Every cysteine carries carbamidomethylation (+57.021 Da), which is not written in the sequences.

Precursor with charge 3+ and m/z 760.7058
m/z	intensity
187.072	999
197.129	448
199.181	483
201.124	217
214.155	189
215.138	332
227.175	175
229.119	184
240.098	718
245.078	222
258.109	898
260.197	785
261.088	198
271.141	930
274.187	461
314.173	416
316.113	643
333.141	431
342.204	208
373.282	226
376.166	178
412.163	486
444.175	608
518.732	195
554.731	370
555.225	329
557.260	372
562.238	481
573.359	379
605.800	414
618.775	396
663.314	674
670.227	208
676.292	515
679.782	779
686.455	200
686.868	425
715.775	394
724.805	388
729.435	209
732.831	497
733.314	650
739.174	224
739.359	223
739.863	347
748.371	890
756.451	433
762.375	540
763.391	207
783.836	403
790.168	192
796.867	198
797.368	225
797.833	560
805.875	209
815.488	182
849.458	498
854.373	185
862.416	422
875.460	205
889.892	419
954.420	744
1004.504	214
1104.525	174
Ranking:
  ADEQILDIGDASAQELAEILK with a potassium ion in place of a proton (+37.956 Da) (unlocalised)	good, 90%
Measured neutral mass: 2279.096 Da
Marked peaks:
187.072	999	b2
197.129	448	?
199.181	483	?
201.124	217	?
214.155	189	?
215.138	332	?
227.175	175	?
229.119	184	?
240.098	718	?
245.078	222	?
258.109	898	?
260.197	785	y2
261.088	198	?
271.141	930	?
274.187	461	?
314.173	416	int(ELA)
316.113	643	b3
333.141	431	?
342.204	208	int(ILD)
373.282	226	y3
376.166	178	?
412.163	486	?
444.175	608	b4
518.732	195	?
554.731	370	?
555.225	329	?
557.260	372	b5
562.238	481	?
573.359	379	y5
605.800	414	?
618.775	396	?
663.314	674	y12++
670.227	208	?
676.292	515	?
679.782	779	?
686.455	200	y6
686.868	425	?
715.775	394	?
724.805	388	?
729.435	209	?
732.831	497	?
733.314	650	?
739.174	224	?
739.359	223	y14-H2O++
739.863	347	y14-NH3++
748.371	890	y14++
756.451	433	?
762.375	540	?
763.391	207	?
783.836	403	?
790.168	192	?
796.867	198	y15-H2O++
797.368	225	y15-NH3++
797.833	560	?
805.875	209	y15++
815.488	182	y7
849.458	498	?
854.373	185	?
862.416	422	y16++
875.460	205	?
889.892	419	?
954.420	744	?
1004.504	214	?
1104.525	174	?

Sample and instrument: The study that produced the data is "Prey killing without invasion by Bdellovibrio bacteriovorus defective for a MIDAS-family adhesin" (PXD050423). Sample conditions: organism: Escherichia coli prey with Bdellovibrio bacteriovorus predator; strain: B. bacteriovorus HD100 Δbd0875 on E. coli S17-1; material: empty bdelloplasts enriched by Percoll gradient; genotype: predator deletion of bd0875 (MIDAS adhesin). Protease used: trypsin. Spectra from Q Exactive, fragmentation method HCD.